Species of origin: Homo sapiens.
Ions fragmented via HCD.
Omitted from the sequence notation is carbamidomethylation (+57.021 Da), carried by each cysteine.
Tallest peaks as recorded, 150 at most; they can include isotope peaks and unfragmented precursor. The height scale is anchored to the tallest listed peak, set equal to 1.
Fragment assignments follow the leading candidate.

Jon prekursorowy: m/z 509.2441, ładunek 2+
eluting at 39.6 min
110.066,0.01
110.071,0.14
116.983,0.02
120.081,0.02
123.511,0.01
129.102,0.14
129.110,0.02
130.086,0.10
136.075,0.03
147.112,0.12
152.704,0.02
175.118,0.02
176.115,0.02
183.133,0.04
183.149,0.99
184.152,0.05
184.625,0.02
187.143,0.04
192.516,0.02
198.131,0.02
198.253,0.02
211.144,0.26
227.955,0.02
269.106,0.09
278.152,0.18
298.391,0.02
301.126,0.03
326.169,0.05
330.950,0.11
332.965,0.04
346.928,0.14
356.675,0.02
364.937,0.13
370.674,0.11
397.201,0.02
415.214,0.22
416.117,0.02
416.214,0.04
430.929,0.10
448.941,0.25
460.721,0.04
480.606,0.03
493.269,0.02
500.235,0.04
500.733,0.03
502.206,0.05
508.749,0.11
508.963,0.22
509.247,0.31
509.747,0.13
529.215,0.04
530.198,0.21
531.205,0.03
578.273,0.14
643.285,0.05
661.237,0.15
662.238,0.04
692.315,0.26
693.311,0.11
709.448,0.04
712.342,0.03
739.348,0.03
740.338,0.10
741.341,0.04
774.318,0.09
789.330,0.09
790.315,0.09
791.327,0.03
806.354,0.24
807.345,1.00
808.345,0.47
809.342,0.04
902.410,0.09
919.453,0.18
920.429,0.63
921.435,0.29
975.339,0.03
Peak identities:
110.071 → immonium H
129.102 → y1-18
130.086 → y1-17
136.075 → immonium Y
147.112 → y1
183.149 → a2
184.152 → a2 iso1
211.144 → b2
269.106 → int HM
278.152 → y2
326.169 → b3
370.674 → b6^2
397.201 → y3-18
415.214 → y3
416.214 → y3 iso1
460.721 → y7^2
500.235 → p-18^2
500.733 → p-18^2 iso1
509.247 → p^2
509.747 → p^2 iso1
530.198 → int N[Deamidated]NYH
531.205 → int N[Deamidated]NYH iso1
578.273 → y4
692.315 → y5
712.342 → a6
740.338 → b6
741.341 → b6 iso1
790.315 → y6-17
807.345 → y6
808.345 → y6 iso1
809.342 → y6 iso2
920.429 → y7
921.435 → y7 iso1
Call: PLN[Deamidated]NYHMK
Reliability: firm
Monoisotopic mass: 1016.4750 Da; Mass error: -1.3 ppm; Bonds covered: 7 of 7; Measured neutral mass: 1016.474 Da; Residues whose order the peaks leave open: none